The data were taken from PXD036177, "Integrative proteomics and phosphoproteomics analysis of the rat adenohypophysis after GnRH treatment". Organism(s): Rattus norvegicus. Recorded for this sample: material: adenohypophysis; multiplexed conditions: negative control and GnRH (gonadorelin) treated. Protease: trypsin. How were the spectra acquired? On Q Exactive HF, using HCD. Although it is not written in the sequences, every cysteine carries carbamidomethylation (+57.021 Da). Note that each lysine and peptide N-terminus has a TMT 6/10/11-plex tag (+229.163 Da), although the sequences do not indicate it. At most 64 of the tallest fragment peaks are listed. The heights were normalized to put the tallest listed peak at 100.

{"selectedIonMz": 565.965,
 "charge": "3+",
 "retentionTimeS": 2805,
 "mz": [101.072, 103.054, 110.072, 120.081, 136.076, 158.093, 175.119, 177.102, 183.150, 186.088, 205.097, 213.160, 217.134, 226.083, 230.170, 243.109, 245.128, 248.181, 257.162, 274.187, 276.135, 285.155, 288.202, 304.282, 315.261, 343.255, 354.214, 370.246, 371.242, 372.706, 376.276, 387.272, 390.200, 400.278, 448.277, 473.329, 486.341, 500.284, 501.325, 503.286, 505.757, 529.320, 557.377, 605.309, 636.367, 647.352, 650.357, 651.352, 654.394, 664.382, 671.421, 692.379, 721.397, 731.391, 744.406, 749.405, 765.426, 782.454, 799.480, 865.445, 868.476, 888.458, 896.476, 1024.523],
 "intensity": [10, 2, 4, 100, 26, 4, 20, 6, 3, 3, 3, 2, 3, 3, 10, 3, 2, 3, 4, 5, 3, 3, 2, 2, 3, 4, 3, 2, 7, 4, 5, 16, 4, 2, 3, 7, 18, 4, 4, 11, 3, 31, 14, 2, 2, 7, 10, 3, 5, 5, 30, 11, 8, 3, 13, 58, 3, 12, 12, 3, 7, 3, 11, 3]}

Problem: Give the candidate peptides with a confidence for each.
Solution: CLFASGSPFEPVR
Match confidence: firm

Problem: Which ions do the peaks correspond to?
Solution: 120.081 immonium F; 158.093 y1-NH3; 175.119 y1; 230.170 cleaved tag; 257.162 y2-NH3; 274.187 y2; 354.214 y3-NH3; 371.242 y3; 372.706 y6++; 390.200 b1; 500.284 y4; 503.286 b2; 647.352 y5; 650.357 b3; 721.397 b4; 744.406 y6; 865.445 b6; 888.458 y8
Likely also present: LGEYGFQNAVLVR [z=3] - 387.272 y3; 400.278 b2; 486.341 y4; 529.320 b3; 557.377 y5; 671.421 y6; 692.379 b4; 749.405 b5; 799.480 y7; 896.476 b6